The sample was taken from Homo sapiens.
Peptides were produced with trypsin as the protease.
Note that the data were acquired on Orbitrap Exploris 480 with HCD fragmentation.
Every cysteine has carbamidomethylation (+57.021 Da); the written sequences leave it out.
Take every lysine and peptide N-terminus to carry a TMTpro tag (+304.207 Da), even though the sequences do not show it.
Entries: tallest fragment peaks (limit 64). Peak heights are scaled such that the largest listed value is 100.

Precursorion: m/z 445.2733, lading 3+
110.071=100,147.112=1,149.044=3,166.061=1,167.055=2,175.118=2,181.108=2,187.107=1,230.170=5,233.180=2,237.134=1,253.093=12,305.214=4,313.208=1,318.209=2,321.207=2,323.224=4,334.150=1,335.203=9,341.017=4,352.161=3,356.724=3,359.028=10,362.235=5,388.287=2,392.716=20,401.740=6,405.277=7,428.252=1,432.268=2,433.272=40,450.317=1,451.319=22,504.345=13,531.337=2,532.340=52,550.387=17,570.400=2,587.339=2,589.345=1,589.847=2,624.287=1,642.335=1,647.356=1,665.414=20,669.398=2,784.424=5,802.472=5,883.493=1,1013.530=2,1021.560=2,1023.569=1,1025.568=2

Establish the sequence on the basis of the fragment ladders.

Precursor neutral mass is 1332.798 Da (m/z 445.2733, charge state 3+).

y series from the C-terminal end, starting value H2O + H+ (19.018):
y1 451.319: +432.301 = K(+304.21)
y2 550.387: +99.068 = V
y3 665.414: +115.027 = D
y4 802.472: +137.058 = H
Between the last y ion and the whole peptide (MH+): 531.33 = a mass that would fit A + R, or L/I + N, or Q + V, after taking off the terminal +304.21

Take a proton (1.007) as the start and read the b series from the N-terminus:
b1 362.235: +361.228 = G with the terminal +304.21
b2 433.272: +71.037 = A
b3 532.340: +99.068 = V
b4 669.398: +137.058 = H
b5 784.424: +115.026 = D
b6 883.493: +99.069 = V
Going from the last b ion to the whole peptide (MH+ minus water): 432.30 = K(+304.21)

GAVHDVK matches; calculated mass 1332.801 Da.

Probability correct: 99%
What each peak is: 451.319 y1+, 550.387 y2+, 665.414 y3+, 802.472 y4+, 401.740 y4++, 362.235 b1+, 433.272 b2+, 532.340 b3+, 669.398 b4+, 335.203 b4++, 784.424 b5+, 392.716 b5++, 883.493 b6+, 405.277 a2+, 504.345 a3+, 237.134 int(VH), 253.093 int(HD), 352.161 int(VHD), 110.071 imm(H), 305.214 intact tag